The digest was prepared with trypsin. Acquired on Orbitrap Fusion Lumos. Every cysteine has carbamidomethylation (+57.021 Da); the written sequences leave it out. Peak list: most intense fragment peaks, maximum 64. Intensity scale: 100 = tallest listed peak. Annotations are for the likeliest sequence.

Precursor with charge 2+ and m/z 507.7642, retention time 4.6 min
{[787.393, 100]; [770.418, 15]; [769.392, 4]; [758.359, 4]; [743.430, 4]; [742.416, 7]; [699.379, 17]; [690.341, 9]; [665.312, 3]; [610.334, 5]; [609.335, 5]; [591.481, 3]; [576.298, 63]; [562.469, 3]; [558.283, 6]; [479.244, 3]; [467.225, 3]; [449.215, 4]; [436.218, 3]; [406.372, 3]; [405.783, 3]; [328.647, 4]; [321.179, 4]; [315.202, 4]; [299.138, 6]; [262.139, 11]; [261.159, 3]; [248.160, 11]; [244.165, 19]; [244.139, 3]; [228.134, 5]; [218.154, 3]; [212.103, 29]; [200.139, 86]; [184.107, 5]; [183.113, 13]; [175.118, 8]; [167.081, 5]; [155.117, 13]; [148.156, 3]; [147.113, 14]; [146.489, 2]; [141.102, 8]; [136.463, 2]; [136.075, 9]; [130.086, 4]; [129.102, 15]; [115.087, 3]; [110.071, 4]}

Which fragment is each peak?
147.113 y1 +K, 321.179 y3 +SS, 479.244 y5 +SA, 576.298 y6 +P, 690.341 y7 +N, 787.393 y8 +P, 228.134 b2 +NI, 129.102 y1-H2O, 130.086 y1-NH3, 558.283 y6-H2O, 200.139 a2, 184.107 int PN-CO, 212.103 int PN, 467.225 int PNPSA

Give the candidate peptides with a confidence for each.
NIPNPSASSK - confident

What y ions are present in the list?
y1, y3, y5, y6, y7 and y8.